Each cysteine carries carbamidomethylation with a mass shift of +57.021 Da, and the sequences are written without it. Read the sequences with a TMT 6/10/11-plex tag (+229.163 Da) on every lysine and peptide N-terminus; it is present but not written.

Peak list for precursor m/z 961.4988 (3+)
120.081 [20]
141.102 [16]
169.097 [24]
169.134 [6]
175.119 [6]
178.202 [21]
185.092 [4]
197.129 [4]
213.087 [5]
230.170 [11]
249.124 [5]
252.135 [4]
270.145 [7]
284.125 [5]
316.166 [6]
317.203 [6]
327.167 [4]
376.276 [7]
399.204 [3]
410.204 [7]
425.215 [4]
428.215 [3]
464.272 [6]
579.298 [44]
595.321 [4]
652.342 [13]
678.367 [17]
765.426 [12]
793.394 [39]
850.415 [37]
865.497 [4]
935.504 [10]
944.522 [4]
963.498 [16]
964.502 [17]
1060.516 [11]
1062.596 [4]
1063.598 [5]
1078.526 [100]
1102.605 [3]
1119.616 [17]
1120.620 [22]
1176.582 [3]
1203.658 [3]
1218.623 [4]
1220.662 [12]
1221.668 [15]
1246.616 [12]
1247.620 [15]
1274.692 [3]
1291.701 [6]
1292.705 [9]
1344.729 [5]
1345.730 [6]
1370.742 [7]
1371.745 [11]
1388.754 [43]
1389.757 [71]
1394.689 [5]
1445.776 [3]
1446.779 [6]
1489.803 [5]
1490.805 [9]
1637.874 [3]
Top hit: SFDVDGLDPAFTPATGTPVLGGLSYR
Probability correct: 0.99
Alternatives: -
Mods: only the fixed ones | Elemental formula: C128[13C]4H201N30[15N]O41 | Calculated mass: 2881.4701 Da | Bond coverage: 20 of 25 | From protein: Arginase-1 (Arg1, Q61176) | Location: 230-255 | Protein's organism: Mus musculus | Cleavage: one end was not made by the enzyme | Residues the ladder does not order: P9-A10, T17-V19, G22-L23, S24-Y25
Peak labels: 175.12 y1, 425.22 y3, 595.32 y5, 652.34 y6, 765.43 y7, 1062.60 y10, 1119.62 y11, 1220.66 y12, 1291.70 y13, 1388.75 y14, 1489.80 y15, 317.20 b1, 464.27 b2, 579.30 b3, 678.37 b4, 793.39 b5, 850.42 b6, 963.50 b7, 1078.53 b8, 1246.62 b10, 944.52 y9-NH3, 1370.74 y14-H2O, 1060.52 b8-H2O, 935.50 a7, 1218.62 a10, 141.10 PA-CO internal, 169.10 PA internal, 169.13 PV-CO internal, 185.09 DP-CO internal, 197.13 PV internal, 213.09 DP internal, 249.12 FT internal, 252.14 TPA-H2O internal, 270.15 TPA internal, 284.13 DPA internal, 316.17 PAF internal, 327.17 PATG internal, 428.22 PATGT internal, 120.08 imm(F), 230.17 intact tag, 964.50 b7 isotope, 1063.60 y10 isotope, 1120.62 y11 isotope, 1221.67 y12 isotope, 1247.62 b10 isotope, 1292.71 y13 isotope, 1371.75 y14-H2O isotope, 1389.76 y14 isotope

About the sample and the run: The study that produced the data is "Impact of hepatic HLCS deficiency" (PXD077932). The origin of the sample is Mus musculus. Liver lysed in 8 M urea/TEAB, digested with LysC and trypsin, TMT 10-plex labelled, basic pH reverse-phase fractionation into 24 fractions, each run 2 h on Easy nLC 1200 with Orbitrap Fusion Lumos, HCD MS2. Sample details: run type: fraction series; material: liver; genotype: Hlcs floxed; time: 24 h fasted; tmt mix: eGFP-injected control and iCre-injected Hlcs liver knockout; fraction: 5. Digest: trypsin. Recorded with HCD fragmentation (instrument: Orbitrap Fusion Lumos).